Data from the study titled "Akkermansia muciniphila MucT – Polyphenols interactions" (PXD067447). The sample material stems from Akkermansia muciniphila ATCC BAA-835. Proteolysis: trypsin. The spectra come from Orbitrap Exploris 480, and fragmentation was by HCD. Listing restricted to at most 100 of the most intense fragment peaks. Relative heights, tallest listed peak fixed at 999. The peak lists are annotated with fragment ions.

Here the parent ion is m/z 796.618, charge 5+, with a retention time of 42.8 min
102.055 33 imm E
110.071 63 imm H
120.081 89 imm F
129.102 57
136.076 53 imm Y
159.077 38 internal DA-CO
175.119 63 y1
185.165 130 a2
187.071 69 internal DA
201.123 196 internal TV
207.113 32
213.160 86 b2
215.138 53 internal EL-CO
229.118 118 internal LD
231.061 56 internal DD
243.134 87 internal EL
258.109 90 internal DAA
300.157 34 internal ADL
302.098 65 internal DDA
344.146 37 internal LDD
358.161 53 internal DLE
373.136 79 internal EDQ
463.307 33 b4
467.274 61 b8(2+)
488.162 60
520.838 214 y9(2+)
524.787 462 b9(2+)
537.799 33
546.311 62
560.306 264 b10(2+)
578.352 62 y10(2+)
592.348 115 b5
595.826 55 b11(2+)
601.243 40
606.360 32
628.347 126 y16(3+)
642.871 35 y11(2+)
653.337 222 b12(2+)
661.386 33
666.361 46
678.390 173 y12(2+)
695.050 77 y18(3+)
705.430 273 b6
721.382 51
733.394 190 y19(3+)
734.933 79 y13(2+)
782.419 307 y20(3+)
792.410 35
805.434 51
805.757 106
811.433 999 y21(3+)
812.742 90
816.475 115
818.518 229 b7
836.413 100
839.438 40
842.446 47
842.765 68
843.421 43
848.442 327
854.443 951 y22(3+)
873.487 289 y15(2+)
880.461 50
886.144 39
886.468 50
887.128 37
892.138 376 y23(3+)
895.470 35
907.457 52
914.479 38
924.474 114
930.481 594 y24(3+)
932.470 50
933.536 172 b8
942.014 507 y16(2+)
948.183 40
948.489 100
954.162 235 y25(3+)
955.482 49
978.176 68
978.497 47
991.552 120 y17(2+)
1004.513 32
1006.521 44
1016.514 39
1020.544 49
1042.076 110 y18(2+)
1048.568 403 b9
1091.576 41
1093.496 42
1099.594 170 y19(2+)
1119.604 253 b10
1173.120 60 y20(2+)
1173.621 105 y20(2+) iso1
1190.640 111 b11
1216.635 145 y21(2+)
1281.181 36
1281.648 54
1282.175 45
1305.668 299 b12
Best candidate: VILHELLDDAADLESFDTVHNYIAEDQIIRKGAVR
Confidence: 0.99
Lower-ranked matches: none
PTMs: none
Monoisotopic mass: 3978.0487 Da
Bonds covered: 24 of 34
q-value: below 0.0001
Protein match: 3'-phosphate/5'-hydroxy nucleic acid ligase (Amuc_0909, B2UQK6)
Position in protein: 229-263
Stretches of unproven order: V1-I2, L3-H4, N21-Y22, Q27-V34